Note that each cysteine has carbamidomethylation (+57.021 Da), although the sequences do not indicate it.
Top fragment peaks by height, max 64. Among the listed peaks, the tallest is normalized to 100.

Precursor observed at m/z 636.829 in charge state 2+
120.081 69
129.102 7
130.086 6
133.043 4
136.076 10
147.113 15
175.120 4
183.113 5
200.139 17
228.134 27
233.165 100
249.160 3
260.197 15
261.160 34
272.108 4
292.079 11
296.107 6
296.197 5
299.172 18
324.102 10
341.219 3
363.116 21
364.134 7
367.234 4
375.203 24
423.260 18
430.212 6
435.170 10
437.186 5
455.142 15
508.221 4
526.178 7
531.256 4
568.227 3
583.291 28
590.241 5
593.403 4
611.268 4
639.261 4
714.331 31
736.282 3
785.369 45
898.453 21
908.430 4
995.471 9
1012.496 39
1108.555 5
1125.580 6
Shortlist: {"FLNLAMCYLK": "99%"}
Share of listed intensity explained: 90%
Precursor neutral mass: 1271.643 Da
Labelled peaks:
120.081 69 imm. F
129.102 7 y1-H2O+
130.086 6 y1-NH3+
133.043 4 imm. C(cam)
136.076 10 imm. Y
147.113 15 y1+
175.120 4 ?
183.113 5 ?
200.139 17 LN-CO internal
228.134 27 LN internal
233.165 100 a2+
249.160 3 ?
260.197 15 y2+
261.160 34 b2+
272.108 4 ?
292.079 11 MC internal
296.107 6 CY-CO internal
296.197 5 ?
299.172 18 NLA internal
324.102 10 CY internal
341.219 3 LNL internal
363.116 21 AMC internal
364.134 7 ?
367.234 4 ?
375.203 24 b3+
423.260 18 y3+
430.212 6 NLAM internal
435.170 10 ?
437.186 5 CYL internal
455.142 15 MCY internal
508.221 4 ?
526.178 7 AMCY internal
531.256 4 ?
568.227 3 MCYL internal
583.291 28 y4+
590.241 5 ?
593.403 4 ?
611.268 4 ?
639.261 4 ?
714.331 31 y5+
736.282 3 ?
785.369 45 y6+
898.453 21 y7+
908.430 4 ?
995.471 9 y8-NH3+
1012.496 39 y8+
1108.555 5 y9-NH3+
1125.580 6 y9+

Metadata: In terms of species, the sample is from Homo sapiens. Fragmented using HCD.